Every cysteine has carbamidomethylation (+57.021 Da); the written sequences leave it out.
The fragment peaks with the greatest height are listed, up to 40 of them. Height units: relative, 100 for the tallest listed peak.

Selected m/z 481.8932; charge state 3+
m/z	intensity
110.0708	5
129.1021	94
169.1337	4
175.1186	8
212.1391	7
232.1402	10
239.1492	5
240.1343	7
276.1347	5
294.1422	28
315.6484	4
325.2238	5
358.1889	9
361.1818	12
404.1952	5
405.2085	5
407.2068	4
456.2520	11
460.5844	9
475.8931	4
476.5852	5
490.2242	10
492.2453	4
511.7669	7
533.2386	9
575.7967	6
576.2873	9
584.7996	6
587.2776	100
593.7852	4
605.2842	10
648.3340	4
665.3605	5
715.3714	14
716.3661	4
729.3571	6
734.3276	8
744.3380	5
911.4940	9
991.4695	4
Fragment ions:
* 110.0708 = immonium H
* 175.1186 = y1
* 407.2068 = y3
* 475.8931 = precursor-18^3
* 492.2453 = y8-17^2
* 593.7852 = y10^2
* 744.3380 = y6
Ranked matches: {"EGAGEQKAEHMTR": "probable, 90%"}
Chemical formula: C57H94N20O22S; Calculated mass: 1442.6572 Da; Mass error: +0.4 ppm; Explained intensity: 7%; Bonds covered: 4 of 12; Source protein: Interleukin enhancer-binding factor 3 (Ilf3, Q9Z1X4); Protein positions: 75-87; Organism: Mus musculus; Measured neutral mass: 1442.658 Da
Likely co-fragmented peptide: M(+15.99)KQEPVKPEEGR, charge 3, m/z 481.91; its peaks: y2 232.1402, y3 361.1818, b3 404.1952, y4 490.2242, b4 533.2386, y5 587.2776, y6 715.3714, b6 729.3571, y8 911.4940

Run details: The sample was obtained from Mus musculus. Protease: trypsin. Instrument used: Orbitrap Exploris 480. Fragmentation used: HCD.